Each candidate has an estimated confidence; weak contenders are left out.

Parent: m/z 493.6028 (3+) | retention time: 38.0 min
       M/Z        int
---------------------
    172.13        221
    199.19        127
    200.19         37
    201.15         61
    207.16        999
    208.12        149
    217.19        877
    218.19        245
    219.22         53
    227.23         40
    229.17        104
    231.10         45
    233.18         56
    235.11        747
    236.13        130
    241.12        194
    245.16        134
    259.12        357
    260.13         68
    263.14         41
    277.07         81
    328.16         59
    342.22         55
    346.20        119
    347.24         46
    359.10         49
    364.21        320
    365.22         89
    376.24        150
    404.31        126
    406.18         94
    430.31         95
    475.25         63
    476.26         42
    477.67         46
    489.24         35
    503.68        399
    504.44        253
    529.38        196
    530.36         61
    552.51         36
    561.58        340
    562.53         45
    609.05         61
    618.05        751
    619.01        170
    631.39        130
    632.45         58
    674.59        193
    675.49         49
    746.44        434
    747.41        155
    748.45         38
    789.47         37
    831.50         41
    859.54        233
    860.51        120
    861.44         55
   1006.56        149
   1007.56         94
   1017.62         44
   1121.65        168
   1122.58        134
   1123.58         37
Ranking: {"MILDFIDKVGEAK": 0.99}
PTMs: none
Molecular formula: C67H111N15O20S
Calculated mass: 1477.7851 Da
Explained intensity: 49%
Cleavages seen: 8 of 12
Precursor neutral mass: 1477.787 Da
Residues the ladder does not order: D7-V9, G10-E11, A12-K13
Peaks accounted for: 218.19 -> y2; 404.31 -> y4; 746.44 -> y7; 859.54 -> y8; 430.31 -> y8^2; 1006.56 -> y9; 503.68 -> y9^2; 1121.65 -> y10; 561.58 -> y10^2; 618.05 -> y11^2; 674.59 -> y12^2; 245.16 -> b2; 201.15 -> y2-17; 552.51 -> y10-18^2; 609.05 -> y11-18^2; 227.23 -> b2-18; 529.38 -> b9-18^2; 217.19 -> a2; 631.39 -> y6 or b11^2; 747.41 -> y7 M+1; 860.51 -> y8 M+1; 1007.56 -> y9 M+1; 1122.58 -> y10 M+1

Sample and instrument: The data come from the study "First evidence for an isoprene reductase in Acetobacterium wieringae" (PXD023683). Recorded for this sample: organism: enrichment culture (Acetobacterium wieringae and Comamonas sp.); material: cells; medium: H2/bicarbonate minimal medium; treatment: no isoprene; time: 10 days. Proteins were digested with trypsin. Instrument used: Orbitrap Fusion Lumos. Fragmentation used: HCD. The fragment scans are low resolution (about ±0.5 m/z).